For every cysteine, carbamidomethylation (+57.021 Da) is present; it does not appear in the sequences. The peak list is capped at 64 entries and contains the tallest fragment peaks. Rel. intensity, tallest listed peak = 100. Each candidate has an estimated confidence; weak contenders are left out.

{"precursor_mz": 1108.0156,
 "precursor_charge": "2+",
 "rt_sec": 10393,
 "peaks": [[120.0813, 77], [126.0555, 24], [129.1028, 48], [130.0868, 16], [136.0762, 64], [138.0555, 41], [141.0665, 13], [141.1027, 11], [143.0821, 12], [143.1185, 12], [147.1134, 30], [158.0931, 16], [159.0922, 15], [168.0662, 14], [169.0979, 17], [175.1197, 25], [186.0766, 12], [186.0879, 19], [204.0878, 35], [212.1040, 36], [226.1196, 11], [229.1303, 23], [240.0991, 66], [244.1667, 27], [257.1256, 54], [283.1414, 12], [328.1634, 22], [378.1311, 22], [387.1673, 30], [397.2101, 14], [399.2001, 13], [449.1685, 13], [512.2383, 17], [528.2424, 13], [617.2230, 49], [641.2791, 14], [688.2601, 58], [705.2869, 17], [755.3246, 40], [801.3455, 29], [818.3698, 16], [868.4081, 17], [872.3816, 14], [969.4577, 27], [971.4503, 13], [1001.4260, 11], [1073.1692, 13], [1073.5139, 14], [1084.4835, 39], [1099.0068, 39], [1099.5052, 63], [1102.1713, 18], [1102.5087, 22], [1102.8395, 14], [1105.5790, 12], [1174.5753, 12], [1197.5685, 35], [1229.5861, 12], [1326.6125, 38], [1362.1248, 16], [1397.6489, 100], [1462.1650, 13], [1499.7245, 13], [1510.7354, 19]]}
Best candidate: no reliable match

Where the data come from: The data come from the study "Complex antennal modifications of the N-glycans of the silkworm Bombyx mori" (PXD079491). Source organism: Bombyx mori. Recorded for this sample: extract: HILIC glycopeptide enrichment, trypsin in-solution digest. The proteins had been digested by trypsin. The fragmentation method was HCD, and the measurements were made on Q Exactive HF.